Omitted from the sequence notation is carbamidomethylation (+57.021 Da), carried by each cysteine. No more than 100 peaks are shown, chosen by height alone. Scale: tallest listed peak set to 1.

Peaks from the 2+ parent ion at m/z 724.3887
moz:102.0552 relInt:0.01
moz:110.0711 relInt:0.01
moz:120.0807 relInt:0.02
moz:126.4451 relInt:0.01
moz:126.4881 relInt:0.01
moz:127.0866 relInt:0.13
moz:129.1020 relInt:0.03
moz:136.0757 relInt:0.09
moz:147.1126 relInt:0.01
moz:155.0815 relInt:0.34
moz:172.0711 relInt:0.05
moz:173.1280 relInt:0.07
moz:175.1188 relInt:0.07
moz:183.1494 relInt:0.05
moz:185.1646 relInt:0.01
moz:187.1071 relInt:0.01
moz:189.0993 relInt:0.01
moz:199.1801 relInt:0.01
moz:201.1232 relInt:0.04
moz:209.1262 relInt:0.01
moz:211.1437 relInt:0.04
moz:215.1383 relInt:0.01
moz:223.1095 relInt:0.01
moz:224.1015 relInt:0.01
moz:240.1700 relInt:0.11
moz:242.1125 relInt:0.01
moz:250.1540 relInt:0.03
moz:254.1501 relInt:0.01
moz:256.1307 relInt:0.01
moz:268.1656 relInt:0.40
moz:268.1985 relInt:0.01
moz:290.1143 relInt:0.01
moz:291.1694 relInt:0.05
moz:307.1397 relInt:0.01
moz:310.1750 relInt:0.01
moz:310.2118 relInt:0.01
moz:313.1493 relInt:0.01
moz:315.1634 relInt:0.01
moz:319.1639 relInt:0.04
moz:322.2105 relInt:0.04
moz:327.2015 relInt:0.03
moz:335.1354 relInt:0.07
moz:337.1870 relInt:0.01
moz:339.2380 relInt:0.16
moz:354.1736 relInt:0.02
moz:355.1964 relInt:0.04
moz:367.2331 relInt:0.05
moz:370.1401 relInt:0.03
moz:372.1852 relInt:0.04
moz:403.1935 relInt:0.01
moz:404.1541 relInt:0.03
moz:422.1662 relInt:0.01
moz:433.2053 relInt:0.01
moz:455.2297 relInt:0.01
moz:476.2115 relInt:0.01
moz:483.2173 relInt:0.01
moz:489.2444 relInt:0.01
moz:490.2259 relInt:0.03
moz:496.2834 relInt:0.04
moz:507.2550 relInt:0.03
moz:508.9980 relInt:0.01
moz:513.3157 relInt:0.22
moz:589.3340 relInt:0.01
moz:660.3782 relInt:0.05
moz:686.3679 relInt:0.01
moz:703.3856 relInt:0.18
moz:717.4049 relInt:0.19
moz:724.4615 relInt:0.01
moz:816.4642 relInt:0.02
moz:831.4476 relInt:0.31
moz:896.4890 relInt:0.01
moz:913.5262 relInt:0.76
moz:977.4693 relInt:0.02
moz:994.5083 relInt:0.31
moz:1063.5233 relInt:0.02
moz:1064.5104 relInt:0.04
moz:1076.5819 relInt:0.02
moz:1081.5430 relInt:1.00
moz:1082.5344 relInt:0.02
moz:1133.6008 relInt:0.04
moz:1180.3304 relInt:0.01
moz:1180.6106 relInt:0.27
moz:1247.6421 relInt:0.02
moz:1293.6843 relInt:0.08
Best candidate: GPLVSYNGFPAGIR, firm
Formula: C67H102N18O18
Mass error: +0.6 ppm
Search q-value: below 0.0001
Protein: Uncharacterized protein (SMACR_03550, A0A8S9A7Q0)
Location: 265-278
Observed mass: 1446.763 Da
Order not fixed by the main ion series: G1-P2, P10-I13
What each peak is:
175.1188 y1
513.3157 y5
660.3782 y6
717.4049 y7
831.4476 y8
994.5083 y9
1081.5430 y10
1180.6106 y11
1293.6843 y12
155.0815 b2
268.1656 b3
367.2331 b4
496.2834 y5-NH3
489.2444 y9-NH3²⁺
1063.5233 y10-H2O
1064.5104 y10-NH3
250.1540 b3-H2O
127.0866 a2
240.1700 a3
339.2380 a4
172.0711 internal NG
183.1494 internal PL-CO
187.1071 internal VS
211.1437 internal PL
310.2118 internal PLV
335.1354 internal YNG
422.1662 internal SYNG
120.0807 immonium F
136.0757 immonium Y
Looks chimeric with: SINGYPLPGGAFVR (2+), giving b2 201.1232, b3 315.1634, b4 372.1852, y7 703.3856, y9 913.5262, y10 1076.5819

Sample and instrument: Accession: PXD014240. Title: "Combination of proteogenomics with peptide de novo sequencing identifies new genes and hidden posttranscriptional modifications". The sample under study is from Sordaria macrospora. Recorded for this sample: strain: R19027 (wild type); genotype: wild type; genome: PRJNA391581; material: mycelium; time: 7 days; medium: BMM liquid medium; method: trypsin digestion, pH 8. Cleavage enzyme: trypsin.